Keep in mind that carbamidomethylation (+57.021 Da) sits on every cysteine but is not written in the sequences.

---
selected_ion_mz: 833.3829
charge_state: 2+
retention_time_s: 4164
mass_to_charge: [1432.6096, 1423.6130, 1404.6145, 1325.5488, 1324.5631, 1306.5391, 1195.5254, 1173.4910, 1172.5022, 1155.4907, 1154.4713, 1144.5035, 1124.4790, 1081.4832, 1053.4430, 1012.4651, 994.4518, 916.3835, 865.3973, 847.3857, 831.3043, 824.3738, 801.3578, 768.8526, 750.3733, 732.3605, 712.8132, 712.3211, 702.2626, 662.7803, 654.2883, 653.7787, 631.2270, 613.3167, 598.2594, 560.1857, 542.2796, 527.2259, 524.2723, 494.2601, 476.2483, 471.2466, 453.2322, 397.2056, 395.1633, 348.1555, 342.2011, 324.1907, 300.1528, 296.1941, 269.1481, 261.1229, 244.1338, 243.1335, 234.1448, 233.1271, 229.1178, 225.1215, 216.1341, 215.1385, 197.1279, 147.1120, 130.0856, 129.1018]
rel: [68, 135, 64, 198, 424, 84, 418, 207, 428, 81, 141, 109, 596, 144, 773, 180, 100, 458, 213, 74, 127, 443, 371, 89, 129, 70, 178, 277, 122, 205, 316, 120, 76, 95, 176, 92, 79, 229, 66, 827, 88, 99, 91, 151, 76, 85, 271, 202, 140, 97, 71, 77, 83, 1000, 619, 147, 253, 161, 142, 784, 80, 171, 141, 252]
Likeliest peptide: ELVEAAHDFCPYSK (secure)
PTMs: only the fixed ones | Molecular formula: C74H108N18O24S | Cleavages seen: 13 of 13 | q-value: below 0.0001 | Organism: Bacillus atrophaeus | Order taken from the database: none
Peak labels:
m/z 147.1120: y1
m/z 234.1448: y2
m/z 397.2056: y3
m/z 494.2601: y4
m/z 654.2883: y5
m/z 801.3578: y6
m/z 916.3835: y7
m/z 1053.4430: y8
m/z 527.2259: y8(2+)
m/z 1124.4790: y9
m/z 1195.5254: y10
m/z 598.2594: y10(2+)
m/z 1324.5631: y11
m/z 662.7803: y11(2+)
m/z 1423.6130: y12
m/z 712.3211: y12(2+)
m/z 768.8526: y13(2+)
m/z 243.1335: b2
m/z 342.2011: b3
m/z 471.2466: b4
m/z 542.2796: b5
m/z 613.3167: b6
m/z 750.3733: b7
m/z 865.3973: b8
m/z 1012.4651: b9
m/z 1172.5022: b10
m/z 1432.6096: b12
m/z 129.1018: y1-18
m/z 130.0856: y1-17
m/z 216.1341: y2-18
m/z 476.2483: y4-18
m/z 1306.5391: y11-18
m/z 653.7787: y11-18(2+)
m/z 225.1215: b2-18
m/z 324.1907: b3-18
m/z 453.2322: b4-18
m/z 524.2723: b5-18
m/z 732.3605: b7-18
m/z 847.3857: b8-18
m/z 994.4518: b9-18
m/z 1154.4713: b10-18
m/z 215.1385: a2
m/z 1144.5035: a10
m/z 1404.6145: a12
m/z 824.3738: prec-18(2+)
m/z 229.1178: int VE
m/z 233.1271: int PY-28
m/z 261.1229: int PY
m/z 300.1528: int VEA
m/z 348.1555: int PYS
m/z 395.1633: int AAHD

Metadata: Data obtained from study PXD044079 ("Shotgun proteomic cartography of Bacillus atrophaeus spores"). Sampled organism(s): Bacillus atrophaeus ATCC 9372. Recorded for this sample: strain: ATCC 9372; material: spores; extract: SDS-PAGE single band, trypsin digest. enzyme=trypsin. What were the spectra measured on? Q Exactive HF.